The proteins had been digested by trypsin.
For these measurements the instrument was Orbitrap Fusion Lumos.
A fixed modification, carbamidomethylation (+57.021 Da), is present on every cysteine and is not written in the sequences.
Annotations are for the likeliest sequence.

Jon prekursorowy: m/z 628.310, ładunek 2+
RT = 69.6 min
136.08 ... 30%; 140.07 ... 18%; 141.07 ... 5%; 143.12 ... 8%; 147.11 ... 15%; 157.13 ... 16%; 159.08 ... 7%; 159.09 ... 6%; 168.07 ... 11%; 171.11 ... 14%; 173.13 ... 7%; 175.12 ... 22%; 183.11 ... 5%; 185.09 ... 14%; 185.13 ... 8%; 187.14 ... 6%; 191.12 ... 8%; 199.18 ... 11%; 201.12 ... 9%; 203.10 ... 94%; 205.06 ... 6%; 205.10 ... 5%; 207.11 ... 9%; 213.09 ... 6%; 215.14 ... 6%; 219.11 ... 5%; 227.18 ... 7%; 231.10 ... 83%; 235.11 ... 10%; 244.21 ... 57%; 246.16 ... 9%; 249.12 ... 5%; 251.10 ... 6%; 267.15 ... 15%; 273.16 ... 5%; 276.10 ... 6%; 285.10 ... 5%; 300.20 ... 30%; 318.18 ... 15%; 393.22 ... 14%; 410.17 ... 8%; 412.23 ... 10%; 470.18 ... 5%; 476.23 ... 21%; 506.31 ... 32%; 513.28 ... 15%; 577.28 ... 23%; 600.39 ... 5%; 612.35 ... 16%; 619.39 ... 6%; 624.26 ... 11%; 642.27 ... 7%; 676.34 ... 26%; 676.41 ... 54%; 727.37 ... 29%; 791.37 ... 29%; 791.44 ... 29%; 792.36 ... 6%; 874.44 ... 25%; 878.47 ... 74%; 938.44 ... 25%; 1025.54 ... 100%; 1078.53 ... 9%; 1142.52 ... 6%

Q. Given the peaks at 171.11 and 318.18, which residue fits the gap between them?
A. Subtraction gives 147.07, which matches the residue mass of phenylalanine (F) (147.07).

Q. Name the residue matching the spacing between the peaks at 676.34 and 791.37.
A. Difference 115.03, in line with aspartate (D) (residue mass 115.03).

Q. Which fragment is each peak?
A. 175.12 [y1 +R], 476.23 [y4 +PM(+15.99)G], 577.28 [y5 +T], 676.34 [y6 +V], 791.37 [y7 +D], 938.44 [y8 +F], 1142.52 [y10 +GF], 171.11 [b2 +LG], 318.18 [b3 +F], 412.23 [y4-CH4SO], 513.28 [y5-CH4SO], 612.35 [y6-CH4SO], 727.37 [y7-CH4SO], 874.44 [y8-CH4SO], 1078.53 [y10-CH4SO], 143.12 [a2]

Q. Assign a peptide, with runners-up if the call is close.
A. LGFFDVTPM(+15.99)GR
ID confidence: almost certain, 99%

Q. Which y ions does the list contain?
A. y1, y4, y5, y6, y7, y8 and y10.

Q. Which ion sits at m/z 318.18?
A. The identity of the m/z 318.18 peak is b3: the first 3 residues (LGF), charge 1+.

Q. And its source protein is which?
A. ATP-binding cassette, putative (EHI_095820, C4M3D9), residues 785 to 795.

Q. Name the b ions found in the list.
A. b2 and b3.